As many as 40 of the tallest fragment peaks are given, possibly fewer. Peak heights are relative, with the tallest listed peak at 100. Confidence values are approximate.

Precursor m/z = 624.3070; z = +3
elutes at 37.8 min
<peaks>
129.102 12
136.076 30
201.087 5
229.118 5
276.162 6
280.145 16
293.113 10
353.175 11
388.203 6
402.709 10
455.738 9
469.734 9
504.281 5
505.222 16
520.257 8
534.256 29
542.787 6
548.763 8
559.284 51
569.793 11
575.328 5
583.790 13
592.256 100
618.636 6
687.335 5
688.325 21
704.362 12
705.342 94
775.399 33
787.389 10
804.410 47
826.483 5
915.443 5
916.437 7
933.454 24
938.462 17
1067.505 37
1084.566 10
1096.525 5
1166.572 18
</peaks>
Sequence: FKEVAEAYEVLSNDEK (99%)
Molecular formula: C83H127N19O30
Theoretical neutral mass: 1869.8996 Da
Mass error: -0.2 ppm
Matched intensity: 79%
Order taken from the database: F1-V4, A5-E6, N13-K16
Assigned peaks: y1-H2O 129.10, imm Y 136.08, int(AE) 201.09, int(EV) 229.12, int(YE) 293.11, y6++ 353.18, b7++ 388.20, y7++ 402.71, b8++ 469.73, b4 504.28, y4 505.22, b9++ 534.26, y9++ 548.76, b10++ 583.79, y5 592.26, precursor-NH3+++ 618.64, b6-NH3 687.34, b6 704.36, y6 705.34, b7 775.40, y7-NH3 787.39, y7 804.41, y8-H2O 915.44, y8 933.45, b8 938.46, b9 1067.51, y9 1096.53, b10 1166.57
Probably mixed in: LKVVAEWEEVEPDATR (3+, m/z 624.32): y5 559.28, y6 688.33, b7 826.48, y8 916.44, b9 1084.57

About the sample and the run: The sample: run type: standard. Acquired with HCD fragmentation. Origin: chemical peptide synthesis.